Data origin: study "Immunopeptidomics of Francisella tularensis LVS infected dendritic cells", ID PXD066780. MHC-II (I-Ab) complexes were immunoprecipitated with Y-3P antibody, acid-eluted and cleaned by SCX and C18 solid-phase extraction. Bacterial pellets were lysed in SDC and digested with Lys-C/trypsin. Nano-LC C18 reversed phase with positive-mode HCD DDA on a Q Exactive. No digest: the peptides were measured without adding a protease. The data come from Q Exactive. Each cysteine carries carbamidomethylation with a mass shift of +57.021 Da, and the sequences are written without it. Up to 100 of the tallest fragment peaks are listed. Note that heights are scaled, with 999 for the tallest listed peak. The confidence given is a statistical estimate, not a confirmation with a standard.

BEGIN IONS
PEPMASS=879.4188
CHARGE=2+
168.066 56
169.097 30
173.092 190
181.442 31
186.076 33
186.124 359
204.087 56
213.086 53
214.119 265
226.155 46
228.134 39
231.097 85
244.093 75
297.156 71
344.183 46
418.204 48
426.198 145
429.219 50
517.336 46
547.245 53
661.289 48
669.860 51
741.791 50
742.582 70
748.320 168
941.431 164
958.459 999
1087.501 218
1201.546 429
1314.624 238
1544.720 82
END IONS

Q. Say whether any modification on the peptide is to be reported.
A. The answer is no.

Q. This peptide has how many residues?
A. Residues: 15.

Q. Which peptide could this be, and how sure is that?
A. NVTELNEPLSNEERN
Match confidence: 99%

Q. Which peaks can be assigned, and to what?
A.
y3+	418.204
y4+	547.245
y5+	661.289
y6+	748.320
y8+	958.459
y9+	1087.501
y10+	1201.546
y11+	1314.624
y13+	1544.720
b2+	214.119
y8-NH3+	941.431
b3-H2O+	297.156
b4-H2O+	426.198
a2+	186.124
internal TE-H2O	213.086
internal LN	228.134
internal TE	231.097
internal NE	244.093
internal TEL	344.183

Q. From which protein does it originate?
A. 14-3-3 protein gamma (Ywhag, P61982, Mus musculus), residues 29 to 43.

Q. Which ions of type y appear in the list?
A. y3, y4, y5, y6, y8, y9, y10, y11 and y13.

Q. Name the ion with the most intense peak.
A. mz=958.459; ion=y8+; description=the last 8 residues (PLSNEERN), charge 1+

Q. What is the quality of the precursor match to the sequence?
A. theoretical_mz=879.4187; error=+0.2 ppm.